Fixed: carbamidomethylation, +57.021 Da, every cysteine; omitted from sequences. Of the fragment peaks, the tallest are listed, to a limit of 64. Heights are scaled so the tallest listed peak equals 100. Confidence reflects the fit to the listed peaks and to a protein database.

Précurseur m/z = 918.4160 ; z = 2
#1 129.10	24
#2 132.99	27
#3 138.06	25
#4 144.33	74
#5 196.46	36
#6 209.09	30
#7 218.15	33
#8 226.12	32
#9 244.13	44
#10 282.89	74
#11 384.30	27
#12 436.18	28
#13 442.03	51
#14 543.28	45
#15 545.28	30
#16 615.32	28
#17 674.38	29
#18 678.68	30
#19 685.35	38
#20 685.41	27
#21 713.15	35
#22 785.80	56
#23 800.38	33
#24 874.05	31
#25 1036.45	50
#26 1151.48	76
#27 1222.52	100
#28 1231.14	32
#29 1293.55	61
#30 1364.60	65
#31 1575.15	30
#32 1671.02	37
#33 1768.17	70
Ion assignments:
mz,ion
129.10,y1-H2O
218.15,y2
226.12,b2-H2O
244.13,b2
543.28,b5
685.35,b7
800.38,b8
1036.45,y11
1151.48,y12
1222.52,y13
1293.55,y14
1364.60,y15
Likeliest peptide: KDEVAAADGENDTGSASAK (prob. 90%)
Formula: C72H118N22O34
Calculated mass: 1834.8181 Da
Matched intensity: 43%
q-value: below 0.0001
From protein: DNA-(apurinic or apyrimidinic site) endonuclease (APEX1, A0A671VI81)
Location: 66-84
Organism: Sparus aurata
Order taken from the database: K1-D2, E3-V4, G9-S17, A18-K19

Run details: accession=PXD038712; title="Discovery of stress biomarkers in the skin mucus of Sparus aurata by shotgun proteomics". In terms of species, the sample is from Sparus aurata. Recorded for this sample: material: skin mucus; treatment: hypoxia. Protein cleavage by trypsin. For these measurements the instrument was Q Exactive.